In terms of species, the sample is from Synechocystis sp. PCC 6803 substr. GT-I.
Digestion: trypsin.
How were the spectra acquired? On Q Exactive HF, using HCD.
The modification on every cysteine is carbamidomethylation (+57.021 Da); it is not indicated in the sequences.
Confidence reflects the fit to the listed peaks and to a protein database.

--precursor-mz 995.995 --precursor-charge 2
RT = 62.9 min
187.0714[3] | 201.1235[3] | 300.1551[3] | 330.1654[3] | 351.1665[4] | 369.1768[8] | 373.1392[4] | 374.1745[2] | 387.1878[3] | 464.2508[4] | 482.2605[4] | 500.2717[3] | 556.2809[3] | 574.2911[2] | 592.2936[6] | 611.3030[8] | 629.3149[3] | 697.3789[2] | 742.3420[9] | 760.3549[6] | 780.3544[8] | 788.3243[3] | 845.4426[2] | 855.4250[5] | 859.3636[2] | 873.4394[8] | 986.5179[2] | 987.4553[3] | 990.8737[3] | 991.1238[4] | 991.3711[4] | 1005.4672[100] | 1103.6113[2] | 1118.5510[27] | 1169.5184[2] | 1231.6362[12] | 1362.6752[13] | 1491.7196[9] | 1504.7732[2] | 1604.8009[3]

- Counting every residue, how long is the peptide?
  The peptide is 19 residues long.

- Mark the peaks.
  592.2936: y6
780.3544: y8 +GM
1005.4672: y10 +PQ
1118.5510: y11 +L
1231.6362: y12 +L
1362.6752: y13 +M
1491.7196: y14 +E
1604.8009: y15 +L
187.0714: b2 +EG
300.1551: b3 +L
387.1878: b4 +S
500.2717: b5 +L
629.3149: b6 +E
760.3549: b7 +M
873.4394: b8 +L
986.5179: b9 +L
201.1235: y2-17
330.1654: y3-17
987.4553: y10-18
369.1768: b4-18
482.2605: b5-18
611.3030: b6-18
742.3420: b7-18
855.4250: b8-18
845.4426: a8
374.1745: int LEM

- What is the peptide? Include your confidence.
  EGLSLEMLLPQGMGSTEAK
Reliability: 0.99
Other contenders: nothing close